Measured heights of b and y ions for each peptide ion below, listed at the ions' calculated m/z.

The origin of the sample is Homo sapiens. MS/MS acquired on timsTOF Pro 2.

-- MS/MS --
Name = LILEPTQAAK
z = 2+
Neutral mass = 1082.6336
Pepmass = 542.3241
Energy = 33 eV
|Peak m/z|INTENSITY|annotation|
|:---|:---|:---|
|340.259|100.0|b3|
|744.389|70.5|y7|
|857.473|60.0|y8|
|795.461|54.7|b7|
|615.346|47.4|y6|

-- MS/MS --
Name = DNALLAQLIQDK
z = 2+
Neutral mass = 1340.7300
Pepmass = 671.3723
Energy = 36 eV
|Peak m/z|INTENSITY|annotation|
|:---|:---|:---|
|301.114|100.0|b3|
|815.462|98.9|y7|
|928.546|61.1|y8|
|414.198|56.7|b4|
|262.140|50.0|y2|
|230.077|42.2|b2|
|616.366|41.7|y5|
|527.282|40.6|b5|
|1112.667|40.6|y10|
|744.425|37.2|y6|
|390.198|35.5|y3|
|598.320|32.2|b6|
|503.282|30.6|y4|
|1041.630|18.3|y9|

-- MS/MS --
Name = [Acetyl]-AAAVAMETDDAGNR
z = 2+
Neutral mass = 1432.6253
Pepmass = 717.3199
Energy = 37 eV
|Peak m/z|INTENSITY|annotation|
|:---|:---|:---|
|1079.442|100.0|y10|
|417.220|84.5|y4|
|532.247|80.9|y5|
|557.275|72.7|b6|
|355.198|67.3|b4|
|426.235|61.8|b5|
|1008.405|61.8|y9|
|1178.511|52.7|y11|
|748.322|50.0|y7|
|877.365|46.4|y8|
|647.274|36.4|y6|
|256.129|18.2|b3|

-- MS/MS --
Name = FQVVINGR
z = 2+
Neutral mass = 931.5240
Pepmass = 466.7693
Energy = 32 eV
|Peak m/z|INTENSITY|annotation|
|:---|:---|:---|
|558.336|100.0|y5|
|459.267|77.5|y4|
|657.404|71.7|y6|
|785.463|52.5|y7|
|276.134|50.0|b2|
|346.183|35.8|y3|

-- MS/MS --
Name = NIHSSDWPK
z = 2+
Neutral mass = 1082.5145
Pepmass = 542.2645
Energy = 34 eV
|Peak m/z|INTENSITY|annotation|
|:---|:---|:---|
|654.284|100.0|b6|
|632.304|90.1|y5|
|365.193|78.5|b3|
|856.395|72.7|y7|
|545.272|62.8|y4|
|244.166|60.4|y2|
|719.336|53.7|y6|
|430.245|38.0|y3|

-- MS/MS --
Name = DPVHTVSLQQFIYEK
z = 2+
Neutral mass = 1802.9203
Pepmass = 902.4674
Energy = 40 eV
|Peak m/z|INTENSITY|annotation|
|:---|:---|:---|
|439.219|100.0|y3|
|276.155|74.6|y2|
|736.362|55.5|b7|
|449.214|45.5|b4|
|649.330|45.5|b6|
|827.430|40.0|y6|
|552.303|38.2|y4|
|1105.564|34.5|b10|
|1068.572|31.8|y8|
|1155.604|30.0|y9|
|1355.721|28.2|y11|
|1528.779|19.1|b13|
|1254.673|17.3|y10|

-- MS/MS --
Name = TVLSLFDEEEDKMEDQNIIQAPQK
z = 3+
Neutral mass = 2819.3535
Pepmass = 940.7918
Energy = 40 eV
|Peak m/z|INTENSITY|annotation|
|:---|:---|:---|
|201.123|100.0|b2|
|372.224|91.0|y3|
|1080.492|91.0|y18^2|
|520.298|85.0|y9^2|
|1210.568|79.0|y20^2|
|955.422|75.0|b16^2|
|443.261|74.0|y4|
|577.812|72.0|y10^2|
|1254.084|63.0|y21^2|
|661.392|58.0|b6|
|1012.444|55.0|b17^2|
|1034.504|51.0|b9|
|1154.026|49.0|y19^2|
|797.488|38.0|y7|
|776.419|36.0|b7|
|1039.589|35.0|y9|
|571.320|32.0|y5|
|1310.626|27.0|y22^2|
|911.531|25.0|y8|
|1283.659|24.0|y11|
|684.404|23.0|y6|
|514.324|22.0|b5|
|314.207|10.0|b3|
|1022.978|9.0|y17^2|

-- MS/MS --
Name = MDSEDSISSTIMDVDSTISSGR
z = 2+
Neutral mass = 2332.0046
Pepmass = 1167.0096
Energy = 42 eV
|Peak m/z|INTENSITY|annotation|
|:---|:---|:---|
|707.368|100.0|y7|
|1297.529|98.1|b12|
|406.204|88.7|y4|
|822.395|84.9|y8|
|578.176|83.0|b5|
|1280.615|75.5|y12|
|1511.624|56.6|b14|
|1166.488|47.2|b11|
|778.292|41.5|b7|
|1167.531|39.6|y11|
|1036.491|26.4|y10|

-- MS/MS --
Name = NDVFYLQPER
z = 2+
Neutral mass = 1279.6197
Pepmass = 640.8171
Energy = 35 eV
|Peak m/z|INTENSITY|annotation|
|:---|:---|:---|
|329.146|100.0|b3|
|642.357|53.0|y5|
|529.273|46.0|y4|
|230.077|38.6|b2|
|805.420|34.0|y6|
|476.214|30.7|b4|
|952.489|21.9|y7|
|401.214|15.3|y3|
|752.361|12.1|b6|
|1051.557|8.8|y8|

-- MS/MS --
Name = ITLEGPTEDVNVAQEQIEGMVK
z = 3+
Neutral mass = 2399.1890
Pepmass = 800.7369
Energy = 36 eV
|Peak m/z|INTENSITY|annotation|
|:---|:---|:---|
|531.268|100.0|y9^2|
|1132.567|97.4|y10|
|457.266|66.1|b4|
|933.471|60.9|y8|
|402.718|58.3|y7^2|
|841.430|56.5|b8|
|434.243|55.7|y4|
|1061.530|52.2|y9|
|514.287|50.4|b5|
|611.340|49.6|b6|
|956.457|49.6|b9|
|804.428|48.7|y7|
|676.370|46.9|y6|
|943.962|46.9|y17^2|
|563.286|45.2|y5|
|780.390|45.2|y14^2|
|1093.536|45.2|y20^2|
|1169.568|45.2|b11|
|1036.994|44.3|y19^2|
|1339.674|36.5|b13|
|1231.635|32.2|y11|
|1055.526|19.1|b10|
|1268.637|19.1|b12|
|712.388|16.5|b7|
|1345.678|8.7|y12|

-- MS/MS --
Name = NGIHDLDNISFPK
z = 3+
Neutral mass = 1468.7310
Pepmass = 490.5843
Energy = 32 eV
|Peak m/z|INTENSITY|annotation|
|:---|:---|:---|
|244.166|100.0|y2|
|478.266|87.2|y4|
|650.326|61.5|b6|
|765.353|58.8|b7|
|537.242|58.1|b5|
|285.156|54.7|b3|
|422.215|54.1|b4|
|593.299|52.7|y10^2|
|540.259|50.0|b10^2|
|820.420|43.2|y7|
|591.350|41.2|y5|
|391.234|39.2|y3|
|705.393|33.8|y6|
|879.396|22.3|b8|

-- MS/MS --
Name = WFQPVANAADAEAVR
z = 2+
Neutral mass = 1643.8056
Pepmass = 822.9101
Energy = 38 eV
|Peak m/z|INTENSITY|annotation|
|:---|:---|:---|
|334.155|100.0|b2|
|1171.553|74.0|b11|
|916.448|71.5|y9|
|462.214|70.8|b3|
|802.405|68.3|y8|
|660.331|61.8|y6|
|1183.607|57.7|y12|
|729.372|55.3|b6|
|559.266|52.8|b4|
|658.335|42.3|b5|
|1311.665|42.3|y13|
|731.368|40.6|y7|
|474.267|39.8|y4|
|987.485|39.0|y10|
|545.304|21.9|y5|
|1458.734|16.3|y14|
|1086.554|7.3|y11|

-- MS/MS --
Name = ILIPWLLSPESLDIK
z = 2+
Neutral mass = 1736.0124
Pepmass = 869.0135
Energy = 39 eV
|Peak m/z|INTENSITY|annotation|
|:---|:---|:---|
|227.175|100.0|b2|
|340.259|99.0|b3|
|1397.767|70.0|y12|
|801.435|64.0|y7|
|1300.715|64.0|y11|
|736.476|62.0|b6|
|260.197|51.0|y2|
|1114.635|46.0|y10|
|1001.551|45.0|y9|
|849.560|43.0|b7|
|888.467|18.0|y8|